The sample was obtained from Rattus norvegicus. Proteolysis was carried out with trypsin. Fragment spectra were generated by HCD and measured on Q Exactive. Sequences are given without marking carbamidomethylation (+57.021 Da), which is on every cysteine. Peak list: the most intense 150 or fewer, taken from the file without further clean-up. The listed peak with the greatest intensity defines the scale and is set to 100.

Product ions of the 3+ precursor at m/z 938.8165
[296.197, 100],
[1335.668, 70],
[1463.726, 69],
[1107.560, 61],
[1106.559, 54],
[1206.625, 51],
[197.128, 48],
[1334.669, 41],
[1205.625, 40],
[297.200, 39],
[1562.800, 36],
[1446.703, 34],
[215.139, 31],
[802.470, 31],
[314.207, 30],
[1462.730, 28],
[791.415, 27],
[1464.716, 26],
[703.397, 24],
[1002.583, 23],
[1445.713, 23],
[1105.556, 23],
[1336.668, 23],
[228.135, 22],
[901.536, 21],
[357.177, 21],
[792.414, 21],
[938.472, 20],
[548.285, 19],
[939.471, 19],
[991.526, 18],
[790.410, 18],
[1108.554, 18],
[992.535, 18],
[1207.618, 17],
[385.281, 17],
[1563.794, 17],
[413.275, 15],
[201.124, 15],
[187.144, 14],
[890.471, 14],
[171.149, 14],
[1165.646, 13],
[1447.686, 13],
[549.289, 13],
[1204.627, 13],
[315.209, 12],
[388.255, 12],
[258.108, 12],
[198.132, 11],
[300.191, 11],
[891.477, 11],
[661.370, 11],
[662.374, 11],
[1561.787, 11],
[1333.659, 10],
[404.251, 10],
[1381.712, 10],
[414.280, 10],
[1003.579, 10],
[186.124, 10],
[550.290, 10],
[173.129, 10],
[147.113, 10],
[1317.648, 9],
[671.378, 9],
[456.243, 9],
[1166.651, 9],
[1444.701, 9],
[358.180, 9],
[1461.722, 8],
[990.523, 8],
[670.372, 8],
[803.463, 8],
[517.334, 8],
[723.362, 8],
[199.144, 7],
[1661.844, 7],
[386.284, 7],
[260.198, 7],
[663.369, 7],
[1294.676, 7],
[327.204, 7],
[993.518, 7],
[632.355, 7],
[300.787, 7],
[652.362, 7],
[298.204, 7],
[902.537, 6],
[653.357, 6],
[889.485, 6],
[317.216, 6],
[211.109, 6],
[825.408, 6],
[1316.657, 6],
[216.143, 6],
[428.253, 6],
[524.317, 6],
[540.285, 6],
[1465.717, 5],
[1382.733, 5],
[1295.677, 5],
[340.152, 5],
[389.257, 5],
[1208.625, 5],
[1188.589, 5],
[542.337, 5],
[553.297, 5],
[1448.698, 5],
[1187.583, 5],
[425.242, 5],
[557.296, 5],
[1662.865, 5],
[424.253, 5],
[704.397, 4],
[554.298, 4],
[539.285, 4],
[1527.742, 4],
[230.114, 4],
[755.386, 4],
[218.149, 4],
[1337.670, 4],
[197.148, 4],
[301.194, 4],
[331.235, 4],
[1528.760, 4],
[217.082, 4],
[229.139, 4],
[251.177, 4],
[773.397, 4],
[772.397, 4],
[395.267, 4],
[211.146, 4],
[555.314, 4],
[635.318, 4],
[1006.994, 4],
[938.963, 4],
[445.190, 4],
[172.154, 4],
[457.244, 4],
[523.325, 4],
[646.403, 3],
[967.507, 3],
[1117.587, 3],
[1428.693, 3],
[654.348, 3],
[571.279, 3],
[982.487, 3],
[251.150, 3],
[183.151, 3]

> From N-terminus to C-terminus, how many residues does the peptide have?
26 amino acid residues.

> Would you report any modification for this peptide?
Yes, the peptide is modified: oxidation on M8.

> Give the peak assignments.
y1 at 147.113, y2 at 218.149, y3 at 317.216, y4 at 404.251, y5 at 517.334, y6 at 632.355, y7 at 703.397, y8 at 802.470, y9 at 901.536, y10 at 1002.583, y11 at 1165.646, y12 at 1294.676, y13 at 1381.712, b2 at 186.124, b6 at 646.403, b15^2 at 825.408, b18^2 at 1006.994, b25^2 at 1334.669, y2-17 at 201.124, y3-17 at 300.191, b12-17^2 at 635.318, y3-17 iso1 at 301.194, y7 iso1 at 704.397, y9 iso1 at 902.537, y10 iso1 at 1003.579, y11 iso1 at 1166.651, y12 iso1 at 1295.677

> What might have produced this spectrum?
GKPILHFM[Oxidation]GTSTFSEYTVVADISVAK [0.99]
Likely interfering peptide: ITVVQEVDTVEICGALK, charge 2, m/z 937.50; its peaks: b2 at 215.139, y2 at 260.198, b3 at 314.207, y3 at 331.235, y4 at 388.255, b4 at 413.275, y5 at 548.285, y6 at 661.370, b6 at 670.372, y7 at 790.410, y8 at 889.485, y9 at 990.523, y10 at 1105.556, y11 at 1204.627, y12 at 1333.659, y13 at 1461.722